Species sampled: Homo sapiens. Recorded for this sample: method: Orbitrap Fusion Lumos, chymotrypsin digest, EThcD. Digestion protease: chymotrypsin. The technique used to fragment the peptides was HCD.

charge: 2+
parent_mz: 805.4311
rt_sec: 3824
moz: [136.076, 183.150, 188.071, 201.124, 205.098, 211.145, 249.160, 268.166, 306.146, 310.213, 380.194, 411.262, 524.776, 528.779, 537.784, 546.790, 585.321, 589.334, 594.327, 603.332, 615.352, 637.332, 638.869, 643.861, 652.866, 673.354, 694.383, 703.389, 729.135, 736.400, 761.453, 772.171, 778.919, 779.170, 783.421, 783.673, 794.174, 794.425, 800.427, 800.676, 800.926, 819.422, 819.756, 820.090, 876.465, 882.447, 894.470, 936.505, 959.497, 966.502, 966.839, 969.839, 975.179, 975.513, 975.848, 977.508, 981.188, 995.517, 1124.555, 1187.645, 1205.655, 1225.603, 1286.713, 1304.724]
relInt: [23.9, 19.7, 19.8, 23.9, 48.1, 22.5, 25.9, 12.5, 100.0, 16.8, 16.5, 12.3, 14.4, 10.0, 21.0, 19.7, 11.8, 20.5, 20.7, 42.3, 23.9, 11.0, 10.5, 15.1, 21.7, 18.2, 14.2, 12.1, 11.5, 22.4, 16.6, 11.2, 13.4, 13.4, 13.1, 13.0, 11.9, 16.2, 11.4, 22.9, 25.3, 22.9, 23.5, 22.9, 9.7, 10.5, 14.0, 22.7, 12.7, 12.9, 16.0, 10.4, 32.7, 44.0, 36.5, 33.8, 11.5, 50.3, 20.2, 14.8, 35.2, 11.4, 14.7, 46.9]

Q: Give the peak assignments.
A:
* 205.098 = y_1 +W
* 306.146 = y_2 +T
* 615.352 = y_5 +PIV
* 380.194 = b_3 +ELH
* 637.332 = b_5 +KE
* 736.400 = b_6 +V
* 894.470 = b_8 +GT
* 995.517 = b_9 +T
* 546.790 = b_10^2 +P
* 1205.655 = b_11 +I
* 603.332 = b_11^2
* 1304.724 = b_12 +V
* 652.866 = b_12^2
* 703.389 = b_13^2 +T
* 876.465 = b_8-H2O
* 977.508 = b_9-H2O
* 537.784 = b_10-H2O^2
* 1187.645 = b_11-H2O
* 594.327 = b_11-H2O^2
* 1286.713 = b_12-H2O
* 643.861 = b_12-H2O^2
* 694.383 = b_13-H2O^2
* 183.150 = internal PI-CO
* 201.124 = internal VT
* 211.145 = internal PI
* 310.213 = internal PIV
* 411.262 = internal TPIV

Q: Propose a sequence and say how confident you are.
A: ELHKEVGTTPIVTW (confident)

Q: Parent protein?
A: Xaa-Pro aminopeptidase 2 (XPNPEP2, O43895), residues 130 to 143.